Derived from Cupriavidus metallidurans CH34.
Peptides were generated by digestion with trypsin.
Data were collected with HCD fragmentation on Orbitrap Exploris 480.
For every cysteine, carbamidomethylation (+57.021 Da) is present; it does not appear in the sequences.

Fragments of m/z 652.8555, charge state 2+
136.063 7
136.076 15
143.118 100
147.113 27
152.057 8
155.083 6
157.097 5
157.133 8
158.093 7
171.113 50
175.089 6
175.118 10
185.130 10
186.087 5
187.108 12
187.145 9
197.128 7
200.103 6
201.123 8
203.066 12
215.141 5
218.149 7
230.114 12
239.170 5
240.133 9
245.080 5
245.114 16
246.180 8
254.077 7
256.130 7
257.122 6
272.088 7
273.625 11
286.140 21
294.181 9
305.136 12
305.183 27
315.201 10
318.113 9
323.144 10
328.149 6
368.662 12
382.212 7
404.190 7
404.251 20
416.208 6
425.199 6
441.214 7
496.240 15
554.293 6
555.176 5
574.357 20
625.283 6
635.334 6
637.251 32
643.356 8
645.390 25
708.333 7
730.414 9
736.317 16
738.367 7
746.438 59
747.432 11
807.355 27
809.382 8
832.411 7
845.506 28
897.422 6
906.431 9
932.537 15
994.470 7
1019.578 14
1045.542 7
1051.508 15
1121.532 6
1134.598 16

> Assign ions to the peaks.
a2 = 143.118, y1 = 147.113, b2 = 171.113, internal SV = 187.108, y2-17 = 201.123, internal DS = 203.066, y2 = 218.149, internal TAG = 230.114, b3 = 286.140, y3 = 305.183, y4 = 404.251, y6 = 574.357, y7 = 645.390, y8 = 746.438, y9 = 845.506, y10 = 932.537, y11 = 1019.578, y12 = 1134.598

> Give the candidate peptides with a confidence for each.
GLDSSVTAGIVSAK - very strong, 99%

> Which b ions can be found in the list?
b2 and b3.

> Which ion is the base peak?
At m/z 143.118 the ion is a2, which denotes the first 2 residues (GL), charge 1+, minus CO.